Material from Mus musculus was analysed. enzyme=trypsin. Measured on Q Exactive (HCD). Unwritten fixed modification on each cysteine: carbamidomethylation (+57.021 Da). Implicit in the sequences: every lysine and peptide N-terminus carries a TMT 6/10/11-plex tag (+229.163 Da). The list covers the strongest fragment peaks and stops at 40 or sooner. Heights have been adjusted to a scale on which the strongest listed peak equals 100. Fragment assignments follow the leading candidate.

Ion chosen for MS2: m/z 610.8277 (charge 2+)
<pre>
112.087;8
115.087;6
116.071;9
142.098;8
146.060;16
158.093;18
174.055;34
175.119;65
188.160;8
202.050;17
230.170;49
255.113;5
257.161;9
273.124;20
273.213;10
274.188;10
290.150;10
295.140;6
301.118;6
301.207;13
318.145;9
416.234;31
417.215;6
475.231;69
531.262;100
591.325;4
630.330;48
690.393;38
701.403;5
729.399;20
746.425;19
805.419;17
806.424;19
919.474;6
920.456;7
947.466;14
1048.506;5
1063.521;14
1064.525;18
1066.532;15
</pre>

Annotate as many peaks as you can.
175.119 [y1]; 274.188 [y2]; 591.325 [y4]; 690.393 [y5]; 805.419 [y6]; 920.456 [y7]; 301.207 [b1]; 416.234 [b2]; 531.262 [b3]; 630.330 [b4]; 729.399 [b5]; 947.466 [b6]; 158.093 [y1-NH3]; 257.161 [y2-NH3]; 475.231 [y3-NH3]; 273.213 [a1]; 701.403 [a5]; 919.474 [a6]; 290.150 [int VW(+31.99)-CO]; 318.145 [int VW(+31.99)]; 417.215 [int VVW(+31.99)]; 112.087 [imm R-NH3]; 230.170 [tag ion]

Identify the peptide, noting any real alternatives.
ADDVVW(+31.99)VR (highly likely, 90%)